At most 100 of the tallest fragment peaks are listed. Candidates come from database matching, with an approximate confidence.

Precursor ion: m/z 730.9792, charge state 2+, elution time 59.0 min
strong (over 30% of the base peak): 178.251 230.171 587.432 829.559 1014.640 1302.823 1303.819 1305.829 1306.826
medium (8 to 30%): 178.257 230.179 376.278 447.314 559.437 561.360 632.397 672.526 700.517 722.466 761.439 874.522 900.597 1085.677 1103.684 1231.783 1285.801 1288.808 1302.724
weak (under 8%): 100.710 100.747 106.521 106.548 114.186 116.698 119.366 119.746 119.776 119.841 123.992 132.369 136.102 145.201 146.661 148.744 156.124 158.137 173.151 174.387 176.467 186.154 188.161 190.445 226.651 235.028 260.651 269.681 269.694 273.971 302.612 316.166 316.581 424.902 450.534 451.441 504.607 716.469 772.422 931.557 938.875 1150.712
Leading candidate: [+229.1629]-K[+229.1629]LEANAK[+229.1629], 0.99
Mods: a TMT 6/10/11-plex tag on the N-terminus, a TMT 6/10/11-plex tag on K1 and a TMT 6/10/11-plex tag on K7; Formula: C57[13C]12H120N13[15N]3O17; Calculated monoisotopic mass: 1459.9331 Da; Share of listed intensity explained: 36%; Bonds covered: 6 of 6; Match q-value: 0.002; From protein: Redox-active disulfide protein 2 (Dhaf_1221, B8G163); Organism: Desulfitobacterium hafniense; Precursor neutral mass: 1459.944 Da
What each peak is:
m/z 230.17: whole tag
m/z 376.28: y1+
m/z 447.31: y2+
m/z 559.44: a1+
m/z 561.36: y3+
m/z 587.43: b1+
m/z 632.40: y4+
m/z 672.53: a2+
m/z 700.52: b2+
m/z 722.47: prec-NH3++
m/z 761.44: y5+
m/z 829.56: b3+
m/z 874.52: y6+
m/z 900.60: b4+
m/z 1014.64: b5+
m/z 1085.68: b6+

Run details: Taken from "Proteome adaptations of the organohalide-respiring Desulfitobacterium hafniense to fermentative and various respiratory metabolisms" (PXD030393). Taxon: Desulfitobacterium hafniense DCB-2. Sample details: strain: DCB-2; material: cells; extract: OFF-Gel peptide fraction; fraction: 11. Digestion: trypsin. The fragmentation method was HCD, and the measurements were made on Orbitrap Fusion Lumos.